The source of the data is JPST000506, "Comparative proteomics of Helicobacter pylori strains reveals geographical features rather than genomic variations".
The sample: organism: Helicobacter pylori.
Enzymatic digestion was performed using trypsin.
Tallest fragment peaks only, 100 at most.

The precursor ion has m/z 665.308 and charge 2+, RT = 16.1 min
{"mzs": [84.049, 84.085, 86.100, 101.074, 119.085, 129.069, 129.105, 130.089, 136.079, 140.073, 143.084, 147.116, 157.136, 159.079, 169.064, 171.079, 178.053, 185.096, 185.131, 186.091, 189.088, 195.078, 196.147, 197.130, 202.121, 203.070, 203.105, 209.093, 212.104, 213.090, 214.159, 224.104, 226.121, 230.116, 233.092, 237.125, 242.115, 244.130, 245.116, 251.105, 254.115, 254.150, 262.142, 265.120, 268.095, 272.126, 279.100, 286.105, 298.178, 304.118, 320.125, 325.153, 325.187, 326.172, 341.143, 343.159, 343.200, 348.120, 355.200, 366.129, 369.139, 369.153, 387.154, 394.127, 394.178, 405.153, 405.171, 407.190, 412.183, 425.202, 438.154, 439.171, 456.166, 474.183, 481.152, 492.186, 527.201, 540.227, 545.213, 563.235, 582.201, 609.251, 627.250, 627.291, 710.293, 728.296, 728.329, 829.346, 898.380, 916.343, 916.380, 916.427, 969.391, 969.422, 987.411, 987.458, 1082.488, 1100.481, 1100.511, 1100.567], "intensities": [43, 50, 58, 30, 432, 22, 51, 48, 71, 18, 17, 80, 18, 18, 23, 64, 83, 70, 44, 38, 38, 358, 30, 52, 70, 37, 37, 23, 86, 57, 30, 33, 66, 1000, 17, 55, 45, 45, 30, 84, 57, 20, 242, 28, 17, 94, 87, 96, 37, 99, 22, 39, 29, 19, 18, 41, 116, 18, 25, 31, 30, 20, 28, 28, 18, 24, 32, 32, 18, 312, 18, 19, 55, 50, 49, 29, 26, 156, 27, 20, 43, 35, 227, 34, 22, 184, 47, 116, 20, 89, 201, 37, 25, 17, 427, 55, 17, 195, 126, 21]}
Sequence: TQIASTTSDYDK
P(correct): 0.99
Formula: C55H88N14O24; Cleavages seen: 10 of 11; Source protein: Chaperonin GroEL (groEL, P42383); Position in protein: 350-361
Fragment assignments:
- 136.079: imm Y
- 147.116: y1+
- 189.088: int ST
- 202.121: a2+
- 212.104: b2-H2O+
- 213.090: b2-NH3+
- 230.116: b2+
- 244.130: y2-H2O+
- 245.116: y2-NH3+
- 262.142: y2+
- 325.187: b3-H2O+
- 326.172: b3-NH3+
- 343.200: b3+
- 348.120: int SDY-H2O
- 366.129: int SDY
- 407.190: y3-H2O+
- 425.202: y3+
- 481.152: int SDYD
- 540.227: y4+
- 609.251: y5-H2O+
- 627.250: y5+
- 710.293: y6-H2O+
- 728.296: y6+
- 829.346: y7+
- 898.380: y8-H2O+
- 916.380: y8+
- 969.422: y9-H2O+
- 987.411: y9+
- 1082.488: y10-H2O+
- 1100.511: y10+